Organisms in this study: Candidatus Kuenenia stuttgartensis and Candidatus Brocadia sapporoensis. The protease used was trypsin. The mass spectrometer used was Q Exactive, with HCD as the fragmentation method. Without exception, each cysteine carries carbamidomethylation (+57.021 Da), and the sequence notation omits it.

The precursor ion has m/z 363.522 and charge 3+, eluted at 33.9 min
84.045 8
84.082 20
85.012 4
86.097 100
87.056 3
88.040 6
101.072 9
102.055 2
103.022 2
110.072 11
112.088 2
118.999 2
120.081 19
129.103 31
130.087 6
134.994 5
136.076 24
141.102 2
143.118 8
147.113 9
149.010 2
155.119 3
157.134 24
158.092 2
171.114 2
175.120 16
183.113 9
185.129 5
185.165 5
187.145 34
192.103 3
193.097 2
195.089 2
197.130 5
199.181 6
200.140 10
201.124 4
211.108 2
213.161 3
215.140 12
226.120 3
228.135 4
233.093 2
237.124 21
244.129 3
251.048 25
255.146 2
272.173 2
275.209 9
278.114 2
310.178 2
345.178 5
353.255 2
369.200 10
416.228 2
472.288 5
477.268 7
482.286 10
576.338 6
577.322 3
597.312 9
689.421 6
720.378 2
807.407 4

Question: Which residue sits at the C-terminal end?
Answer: Arginine [R].

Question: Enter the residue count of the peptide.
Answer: 9 amino acid residues.

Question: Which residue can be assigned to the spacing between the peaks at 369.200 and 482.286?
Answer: The residue mass of leucine or isoleucine (L/I) is 113.084, which matches the gap of 113.086.

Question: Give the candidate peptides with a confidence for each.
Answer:
  TYNLDIGHR (99%)

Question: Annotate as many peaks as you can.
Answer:
m/z 86.097: immonium L/I
m/z 87.056: immonium N
m/z 88.040: immonium D
m/z 110.072: immonium H
m/z 112.088: immonium R-NH3
m/z 136.076: immonium Y
m/z 158.092: y1-NH3
m/z 175.120: y1
m/z 237.124: a2
m/z 369.200: y3
m/z 482.286: y4
m/z 597.312: y5
m/z 807.407: y7-NH3